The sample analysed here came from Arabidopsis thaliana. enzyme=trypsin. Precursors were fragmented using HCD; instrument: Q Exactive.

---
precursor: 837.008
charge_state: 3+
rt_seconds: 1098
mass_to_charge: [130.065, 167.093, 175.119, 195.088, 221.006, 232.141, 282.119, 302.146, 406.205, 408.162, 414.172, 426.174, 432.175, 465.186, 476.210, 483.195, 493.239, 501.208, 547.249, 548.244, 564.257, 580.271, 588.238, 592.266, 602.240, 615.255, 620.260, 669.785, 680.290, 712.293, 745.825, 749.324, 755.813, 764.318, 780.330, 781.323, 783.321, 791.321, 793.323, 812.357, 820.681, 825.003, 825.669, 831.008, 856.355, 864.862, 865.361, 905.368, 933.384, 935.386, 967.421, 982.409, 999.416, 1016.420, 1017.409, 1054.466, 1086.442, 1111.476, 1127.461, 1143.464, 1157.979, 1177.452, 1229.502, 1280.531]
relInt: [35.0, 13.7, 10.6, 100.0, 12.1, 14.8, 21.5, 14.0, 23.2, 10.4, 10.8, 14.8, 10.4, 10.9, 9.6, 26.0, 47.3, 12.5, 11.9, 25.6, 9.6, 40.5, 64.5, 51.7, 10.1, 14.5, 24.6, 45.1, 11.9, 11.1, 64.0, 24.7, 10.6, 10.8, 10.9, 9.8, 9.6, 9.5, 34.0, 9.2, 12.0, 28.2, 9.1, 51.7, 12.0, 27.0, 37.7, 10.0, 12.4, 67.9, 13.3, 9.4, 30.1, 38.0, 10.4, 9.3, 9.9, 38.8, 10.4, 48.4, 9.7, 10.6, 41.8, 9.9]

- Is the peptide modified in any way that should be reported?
  Yes. Modification list: dioxidation on W20.

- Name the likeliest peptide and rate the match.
  HGSGSGHSSSYGQHGSGSGW(+31.99)SSSSGR
Posterior probability: 0.85
Also possible: anything else (confidence 0.15)

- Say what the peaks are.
  a2 at 167.09 | y1 at 175.12 | b2 at 195.09 | y2 at 232.14 | b3 at 282.12 | y3-NH3 at 302.15 | y4 at 406.21 | b5-H2O at 408.16 | b5 at 426.17 | b10-H2O 2+ at 432.18 | b6-H2O at 465.19 | y5-NH3 at 476.21 | b6 at 483.20 | y5 at 493.24 | y6 at 580.27 | b7-H2O at 602.24 | b13 2+ at 615.26 | b7 at 620.26 | b15 2+ at 712.29 | b16 2+ at 755.81 | y7-H2O at 780.33 | y7-NH3 at 781.32 | y25 3+ at 791.32 | p-H2O 3+ at 831.01 | b19 2+ at 856.36 | y10 at 999.42 | y11 at 1086.44 | y12 at 1143.46 | y24 2+ at 1157.98 | b13 at 1229.50 | y13 at 1280.53